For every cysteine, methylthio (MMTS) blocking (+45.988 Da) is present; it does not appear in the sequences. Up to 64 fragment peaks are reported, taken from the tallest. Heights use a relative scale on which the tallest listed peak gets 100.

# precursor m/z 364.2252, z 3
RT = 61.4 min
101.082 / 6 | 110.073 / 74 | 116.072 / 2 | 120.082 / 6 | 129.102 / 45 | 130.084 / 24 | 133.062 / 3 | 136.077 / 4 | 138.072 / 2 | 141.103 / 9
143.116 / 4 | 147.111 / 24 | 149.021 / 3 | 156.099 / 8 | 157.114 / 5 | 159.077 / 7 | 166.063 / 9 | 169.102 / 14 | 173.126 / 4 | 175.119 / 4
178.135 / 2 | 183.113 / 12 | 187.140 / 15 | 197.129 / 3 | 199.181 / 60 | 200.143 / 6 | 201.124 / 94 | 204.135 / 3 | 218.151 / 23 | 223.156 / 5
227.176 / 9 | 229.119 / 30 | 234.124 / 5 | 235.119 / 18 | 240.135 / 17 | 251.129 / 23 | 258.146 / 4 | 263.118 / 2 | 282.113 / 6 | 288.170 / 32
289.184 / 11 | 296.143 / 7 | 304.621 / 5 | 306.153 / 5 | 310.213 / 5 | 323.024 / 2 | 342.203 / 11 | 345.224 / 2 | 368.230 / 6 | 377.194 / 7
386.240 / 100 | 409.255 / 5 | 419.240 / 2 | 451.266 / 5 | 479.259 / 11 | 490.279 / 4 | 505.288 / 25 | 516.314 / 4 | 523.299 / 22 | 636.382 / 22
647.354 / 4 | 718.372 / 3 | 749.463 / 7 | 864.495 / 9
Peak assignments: y4+ = 386.240, y2-NH3+ = 201.124, immonium H = 110.073, a2+ = 199.181, y1-H2O+ = 129.102, LD internal = 229.119, y1+ = 147.111, y2+ = 218.151, y5+ = 523.299, y6+ = 636.382, HP internal = 235.119, PAA internal = 240.135, y3+ = 289.184, DIIH internal = 479.259, b3+ = 342.203, y8+ = 864.495, b2+ = 227.176, HPAA internal = 377.194, y7+ = 749.463, y4-H2O+ = 368.230, IHPA internal = 419.240
Leading candidate: LLDIIHPAAK - very strong
Modified residues: none; Error: -0.8 ppm; Bond coverage: 8 of 9; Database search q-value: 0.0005; Observed mass: 1089.654 Da; Order not shown by the fragments: none

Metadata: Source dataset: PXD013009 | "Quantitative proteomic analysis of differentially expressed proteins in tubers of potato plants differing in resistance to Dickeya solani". Sample organism: Solanum tuberosum. Recorded for this sample: material: tuber tissue. Digested with trypsin. The data come from Q Exactive.